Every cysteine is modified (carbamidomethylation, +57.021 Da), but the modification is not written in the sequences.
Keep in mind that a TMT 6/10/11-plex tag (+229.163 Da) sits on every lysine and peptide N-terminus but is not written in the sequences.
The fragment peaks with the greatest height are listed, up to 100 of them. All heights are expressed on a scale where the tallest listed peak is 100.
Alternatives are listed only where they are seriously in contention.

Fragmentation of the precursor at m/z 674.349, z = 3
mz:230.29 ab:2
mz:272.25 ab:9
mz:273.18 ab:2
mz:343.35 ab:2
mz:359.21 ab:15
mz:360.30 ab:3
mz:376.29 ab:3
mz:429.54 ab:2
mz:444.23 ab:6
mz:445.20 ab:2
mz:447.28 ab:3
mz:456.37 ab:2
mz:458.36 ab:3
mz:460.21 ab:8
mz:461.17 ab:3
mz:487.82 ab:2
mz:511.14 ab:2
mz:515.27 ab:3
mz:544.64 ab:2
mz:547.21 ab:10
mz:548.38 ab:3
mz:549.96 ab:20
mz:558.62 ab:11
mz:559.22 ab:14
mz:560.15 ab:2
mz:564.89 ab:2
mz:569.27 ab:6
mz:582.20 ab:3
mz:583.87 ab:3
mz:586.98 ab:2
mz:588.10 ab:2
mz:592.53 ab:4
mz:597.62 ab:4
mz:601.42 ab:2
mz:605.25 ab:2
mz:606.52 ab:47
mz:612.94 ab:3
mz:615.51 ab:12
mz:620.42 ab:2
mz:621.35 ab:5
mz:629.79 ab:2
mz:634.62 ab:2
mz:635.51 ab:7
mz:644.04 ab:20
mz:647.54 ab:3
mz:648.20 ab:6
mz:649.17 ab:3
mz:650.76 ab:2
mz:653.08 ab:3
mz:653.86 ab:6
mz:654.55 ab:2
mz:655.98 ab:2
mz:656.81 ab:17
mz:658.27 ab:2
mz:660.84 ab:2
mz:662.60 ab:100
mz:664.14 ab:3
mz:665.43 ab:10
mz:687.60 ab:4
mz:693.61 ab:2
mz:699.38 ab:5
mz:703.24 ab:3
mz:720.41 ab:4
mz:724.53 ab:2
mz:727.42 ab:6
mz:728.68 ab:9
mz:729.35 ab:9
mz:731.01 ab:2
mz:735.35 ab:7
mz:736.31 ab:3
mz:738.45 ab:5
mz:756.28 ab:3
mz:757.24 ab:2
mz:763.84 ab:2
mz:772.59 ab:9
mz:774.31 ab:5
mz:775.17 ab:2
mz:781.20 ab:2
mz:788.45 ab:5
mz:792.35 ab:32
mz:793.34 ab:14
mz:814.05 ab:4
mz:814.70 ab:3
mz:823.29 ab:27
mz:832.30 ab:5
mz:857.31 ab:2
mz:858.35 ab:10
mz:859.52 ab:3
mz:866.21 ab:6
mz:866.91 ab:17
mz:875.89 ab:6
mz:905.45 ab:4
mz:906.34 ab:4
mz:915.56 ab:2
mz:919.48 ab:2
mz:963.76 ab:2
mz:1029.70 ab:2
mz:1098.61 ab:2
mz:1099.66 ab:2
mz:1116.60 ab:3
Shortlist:
- LTPWMGNSLGSTSTSPR [secure, 99%]
Modified residues: only the fixed ones
Calculated monoisotopic mass: 2020.0251 Da
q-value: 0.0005
From protein: Uncharacterized protein (PAPYR_4075, A0ABQ8UR23)
Observed mass: 2020.025 Da
Residues whose order the peaks leave open: P3-W4, N7-S8, S11-T12, P16-R17
Assignments: 272.25: y2; 343.35: b1; 359.21: y3; 360.30: y3+i; 444.23: b2; 445.20: b2+i; 460.21: y4; 461.17: y4+i; 547.21: y5; 548.38: y5+i; 549.96: b8-H2O^2; 559.22: b8^2; 606.52: b9-H2O^2; 615.51: b9^2; 644.04: b10^2; 727.42: b4; 729.35: b12-H2O^2 or b12-NH3^2; 735.35: y7; 736.31: y7+i; 772.59: b13-H2O^2; 792.35: y8; 793.34: y8+i; 858.35: b5; 859.52: b5+i; 866.91: b15-H2O^2 or b15-NH3^2; 905.45: y9; 915.56: b6; 1116.60: b8

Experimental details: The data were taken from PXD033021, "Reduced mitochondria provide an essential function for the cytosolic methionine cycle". The sample originates from Paratrimastix pyriformis. Recorded for this sample: material: cells; tmt channels: differential centrifugation subcellular fractions (LOPIT). enzyme=trypsin. Fragmentation: CID; instrument: Orbitrap Fusion. Fragment tolerance: 0.5 m/z.